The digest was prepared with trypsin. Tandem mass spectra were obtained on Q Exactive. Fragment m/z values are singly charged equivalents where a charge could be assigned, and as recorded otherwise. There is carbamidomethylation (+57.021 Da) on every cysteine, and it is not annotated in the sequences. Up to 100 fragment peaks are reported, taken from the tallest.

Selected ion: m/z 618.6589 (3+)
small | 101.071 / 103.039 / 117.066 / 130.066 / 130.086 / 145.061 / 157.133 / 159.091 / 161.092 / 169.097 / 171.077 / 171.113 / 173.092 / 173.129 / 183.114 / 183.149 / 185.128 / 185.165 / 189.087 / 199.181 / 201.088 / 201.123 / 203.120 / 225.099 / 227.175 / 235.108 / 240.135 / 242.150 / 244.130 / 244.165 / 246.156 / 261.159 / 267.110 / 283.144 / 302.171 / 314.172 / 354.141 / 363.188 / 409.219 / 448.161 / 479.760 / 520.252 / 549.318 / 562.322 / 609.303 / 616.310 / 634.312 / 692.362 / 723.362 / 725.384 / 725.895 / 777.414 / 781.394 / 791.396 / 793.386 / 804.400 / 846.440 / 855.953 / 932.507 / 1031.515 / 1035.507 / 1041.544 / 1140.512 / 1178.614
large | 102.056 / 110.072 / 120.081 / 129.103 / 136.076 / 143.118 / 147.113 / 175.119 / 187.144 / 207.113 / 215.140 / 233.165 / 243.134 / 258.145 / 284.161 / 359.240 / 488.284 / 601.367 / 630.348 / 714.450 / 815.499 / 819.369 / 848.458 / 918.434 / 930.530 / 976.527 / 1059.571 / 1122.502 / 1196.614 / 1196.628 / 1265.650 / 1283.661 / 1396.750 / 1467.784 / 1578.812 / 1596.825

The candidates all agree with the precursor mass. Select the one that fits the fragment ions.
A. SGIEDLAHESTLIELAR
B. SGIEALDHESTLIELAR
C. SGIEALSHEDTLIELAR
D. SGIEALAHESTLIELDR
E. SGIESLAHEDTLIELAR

Answer: C

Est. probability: 0.99
Assignments: [(1467.784, "y13"), (1596.825, "y14"), (1196.628, "y10"), (1578.812, "y14-H2O"), (1059.571, "y9"), (601.367, "y5"), (488.284, "y4"), (1283.661, "y11"), (930.530, "y8"), (175.119, "y1"), (143.118, "internal-GI-CO"), (258.145, "b3"), (815.499, "y7"), (110.072, "imm(H)"), (1396.750, "y12"), (215.140, "internal-TL"), (187.144, "internal-TL-CO"), (359.240, "y3"), (243.134, "internal-IE"), (714.450, "y6"), (1265.650, "y11-H2O"), (102.056, "imm(E)"), (1122.502, "b11-H2O"), (225.099, "internal-SH"), (173.129, "internal-LS-CO"), (145.061, "b2"), (201.088, "internal-EA"), (199.181, "internal-LI-CO"), (725.384, "y13-H2O^2"), (1140.512, "b11"), (201.123, "internal-LS"), (171.113, "internal-GI"), (185.128, "internal-AL"), (157.133, "internal-AL-CO"), (246.156, "y2"), (1178.614, "y10-H2O"), (117.066, "a2"), (267.110, "internal-HE"), (409.219, "internal-ALSH"), (173.092, "internal-EA-CO"), (227.175, "internal-LI"), (240.135, "b3-H2O"), (183.114, "internal-LS-H2O"), (314.172, "internal-IEA"), (354.141, "internal-SHE")]